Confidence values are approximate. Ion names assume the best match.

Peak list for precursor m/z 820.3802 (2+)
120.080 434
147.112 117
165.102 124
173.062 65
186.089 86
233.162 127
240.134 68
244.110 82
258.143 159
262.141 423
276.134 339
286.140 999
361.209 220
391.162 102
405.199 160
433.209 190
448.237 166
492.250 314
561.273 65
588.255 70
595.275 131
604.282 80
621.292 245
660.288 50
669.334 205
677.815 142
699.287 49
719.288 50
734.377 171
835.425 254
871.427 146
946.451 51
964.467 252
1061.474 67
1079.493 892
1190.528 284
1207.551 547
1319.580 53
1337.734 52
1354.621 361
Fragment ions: b3 at 286.140 | y9 at 1079.493 | y10 at 1207.551 | imm F at 120.080 | y2 at 262.141 | y11 at 1354.621 | internal FQ at 276.134 | y4 at 492.250 | y10-NH3 at 1190.528 | y7 at 835.425 | y8 at 964.467 | y5 at 621.292 | y3 at 361.209 | b4 at 433.209 | y6 at 734.377 | a3 at 258.143 | y11^2+ at 677.815 | y10-H2O^2+ at 595.275 | y1 at 147.112 | internal FQD at 391.162 | y10^2+ at 604.282 | y9-H2O at 1061.474 | b5 at 561.273 | y8-H2O at 946.451
Proposed sequence: GDIFQDETLEMVDK
Conf.: 99%
Elemental formula: C70H110N16O27S; Bond coverage: 11 of 13; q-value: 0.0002; Protein: Rab proteins geranylgeranyltransferase component A (HPBE_LOCUS4509, A0A3P7XTD1); Location: 190-203; Species: Heligmosomoides polygyrus; Order taken from the database: G1-I3

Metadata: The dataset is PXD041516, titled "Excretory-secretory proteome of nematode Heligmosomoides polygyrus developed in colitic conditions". The specimen is from Heligmosomoides polygyrus bakeri. The sample: material: excretory-secretory products; time: L4 stage (6 days post infection). Protease for the digest: trypsin. Acquired on LTQ Orbitrap Elite.